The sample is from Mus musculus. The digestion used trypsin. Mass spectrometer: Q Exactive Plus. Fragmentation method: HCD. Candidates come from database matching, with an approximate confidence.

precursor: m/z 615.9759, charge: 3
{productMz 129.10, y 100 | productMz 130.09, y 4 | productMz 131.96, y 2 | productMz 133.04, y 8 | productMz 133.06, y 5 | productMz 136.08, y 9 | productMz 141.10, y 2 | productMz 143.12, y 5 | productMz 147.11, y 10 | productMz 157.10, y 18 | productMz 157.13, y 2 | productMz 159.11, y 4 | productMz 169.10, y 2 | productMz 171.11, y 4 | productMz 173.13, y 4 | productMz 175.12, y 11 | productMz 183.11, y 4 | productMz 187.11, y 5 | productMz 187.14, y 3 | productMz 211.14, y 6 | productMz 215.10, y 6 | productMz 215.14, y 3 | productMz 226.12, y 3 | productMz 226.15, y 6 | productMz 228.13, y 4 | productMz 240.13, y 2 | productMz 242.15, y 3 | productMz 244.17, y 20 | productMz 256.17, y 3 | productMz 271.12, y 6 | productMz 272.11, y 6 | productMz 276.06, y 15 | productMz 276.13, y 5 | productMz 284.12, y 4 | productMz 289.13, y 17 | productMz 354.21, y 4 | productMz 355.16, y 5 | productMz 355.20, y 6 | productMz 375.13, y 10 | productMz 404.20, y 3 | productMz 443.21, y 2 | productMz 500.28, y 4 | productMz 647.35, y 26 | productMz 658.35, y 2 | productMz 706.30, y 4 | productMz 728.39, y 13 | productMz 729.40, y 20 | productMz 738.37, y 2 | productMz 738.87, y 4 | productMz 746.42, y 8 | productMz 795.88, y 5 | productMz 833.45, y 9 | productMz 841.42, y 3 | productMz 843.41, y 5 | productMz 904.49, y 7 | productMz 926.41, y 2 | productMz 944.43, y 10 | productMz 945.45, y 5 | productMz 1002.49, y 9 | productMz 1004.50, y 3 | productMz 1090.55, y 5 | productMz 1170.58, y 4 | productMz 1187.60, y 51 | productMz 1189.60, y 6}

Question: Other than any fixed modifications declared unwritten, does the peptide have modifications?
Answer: Yes, list carbamidomethylation on C5.

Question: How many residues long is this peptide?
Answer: Number of residues: 17.

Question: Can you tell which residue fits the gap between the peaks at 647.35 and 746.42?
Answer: The gap is 99.07, which matches valine (V), residue mass 99.07.

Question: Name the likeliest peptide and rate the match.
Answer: GVVDC[Carbamidomethyl]KPGEASVFQQPK
P(correct): 0.99
Could also be: none in contention

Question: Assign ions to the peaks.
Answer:
129.10  a2
1187.60  y11
647.35  y5
244.17  y2
729.40  y6-NH3
157.10  b2
289.13  int. C[Carbamidomethyl]K
276.06  int. DC[Carbamidomethyl]
375.13  int. VDC[Carbamidomethyl]
147.11  y1
833.45  y7
133.04  C(cam) immonium
746.42  y6
904.49  y8
355.20  y3-NH3
226.15  y2-H2O
215.10  int. VD
187.11  int. SV
276.13  int. FQ
355.16  int. PGEA
1090.55  y10
795.88  y14(2+)
500.28  y4
284.12  int. PGE
130.09  y1-NH3
1170.58  y11-NH3
159.11  int. SV-CO
738.87  y13(2+) iso1
354.21  y3-H2O
226.12  int. QP
256.17  b3
404.20  int. FQQ
169.10  int. SV-H2O
738.37  y13(2+)
658.35  y12(2+)

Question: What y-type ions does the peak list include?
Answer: y1, y2, y4, y5, y6, y7, y8, y10, y11, y12, y13 and y14.

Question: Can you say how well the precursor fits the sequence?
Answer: Using the theoretical m/z of 615.9770, one obtains an error of -1.7 ppm.

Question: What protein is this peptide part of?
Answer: Exocyst complex component 2 (Exoc2, Q9D4H1), residues 634 to 650.

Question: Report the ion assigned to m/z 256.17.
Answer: That's b3 at m/z 256.17, in other words the first 3 residues (GVV), charge 1+.